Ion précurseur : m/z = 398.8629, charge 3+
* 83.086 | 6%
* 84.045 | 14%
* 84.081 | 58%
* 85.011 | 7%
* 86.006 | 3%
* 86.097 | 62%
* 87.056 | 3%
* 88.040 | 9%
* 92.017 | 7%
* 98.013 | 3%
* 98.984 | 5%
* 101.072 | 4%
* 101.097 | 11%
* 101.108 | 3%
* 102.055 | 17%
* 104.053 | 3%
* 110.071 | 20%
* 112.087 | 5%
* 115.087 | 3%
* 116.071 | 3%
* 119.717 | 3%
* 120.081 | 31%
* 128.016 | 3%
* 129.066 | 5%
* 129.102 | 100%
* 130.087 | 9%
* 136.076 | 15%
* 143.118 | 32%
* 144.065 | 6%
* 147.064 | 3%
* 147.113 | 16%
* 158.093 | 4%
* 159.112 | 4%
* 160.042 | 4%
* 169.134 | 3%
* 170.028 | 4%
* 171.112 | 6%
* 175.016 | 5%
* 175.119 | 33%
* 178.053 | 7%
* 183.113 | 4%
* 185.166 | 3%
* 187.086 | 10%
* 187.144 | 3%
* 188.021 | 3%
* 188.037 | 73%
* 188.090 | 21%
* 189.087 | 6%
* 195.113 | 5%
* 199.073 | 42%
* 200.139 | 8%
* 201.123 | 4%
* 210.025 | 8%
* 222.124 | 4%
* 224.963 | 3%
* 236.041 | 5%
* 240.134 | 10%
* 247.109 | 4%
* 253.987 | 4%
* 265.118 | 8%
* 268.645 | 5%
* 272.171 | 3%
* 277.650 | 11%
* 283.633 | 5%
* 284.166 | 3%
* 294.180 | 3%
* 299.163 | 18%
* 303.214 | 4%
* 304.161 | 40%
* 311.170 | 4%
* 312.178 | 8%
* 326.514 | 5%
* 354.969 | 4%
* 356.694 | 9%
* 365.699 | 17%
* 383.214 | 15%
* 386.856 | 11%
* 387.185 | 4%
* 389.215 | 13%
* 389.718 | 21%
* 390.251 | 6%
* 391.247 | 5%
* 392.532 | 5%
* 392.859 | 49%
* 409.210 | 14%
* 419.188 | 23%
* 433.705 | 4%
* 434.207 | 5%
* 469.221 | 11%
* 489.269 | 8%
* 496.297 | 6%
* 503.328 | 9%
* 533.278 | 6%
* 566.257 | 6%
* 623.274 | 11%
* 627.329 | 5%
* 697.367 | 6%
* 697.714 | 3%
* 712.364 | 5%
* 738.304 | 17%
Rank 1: EKAKDGFDER, confident, 99%
Molecular formula: C50H79N15O19
Monoisotopic mass: 1193.5677 Da
Error: -0.7 ppm
Bond coverage: 8 of 9
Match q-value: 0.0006
Precursor neutral mass: 1193.567 Da
Residues the ladder does not order: E1-K2
Peak labels:
175.119  y1
304.161  y2
419.188  y3
566.257  y4
283.633  y4++
623.274  y5
738.304  y6
433.705  y7++
469.221  y8++
158.093  y1-NH3
240.134  b2-H2O
311.170  b3-H2O
277.650  b5-H2O++
102.055  a1
392.859  p-H2O+++
84.045  E-H2O immonium
84.081  K-NH3 immonium
88.040  D immonium
101.108  K immonium
112.087  R-NH3 immonium
120.081  F immonium
434.207  y7++ iso1

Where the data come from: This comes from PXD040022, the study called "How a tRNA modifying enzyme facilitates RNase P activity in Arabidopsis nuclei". The sample comes from Nicotiana benthamiana. The study examines protein partners of Arabidopsis nuclear RNase P and RNase Z, focusing on the tRNA methyltransferase TRM1A. Tagged Arabidopsis TRM1A (CFP-HA) was transiently expressed in Nicotiana benthamiana leaves, alone or together with FLAG-tagged nuclear RNase Z (TRZ3), and co-purifying proteins were identified by immunoprecipitation and mass spectrometry in triplicate. Protein digestion was performed with trypsin. MS used: Q Exactive.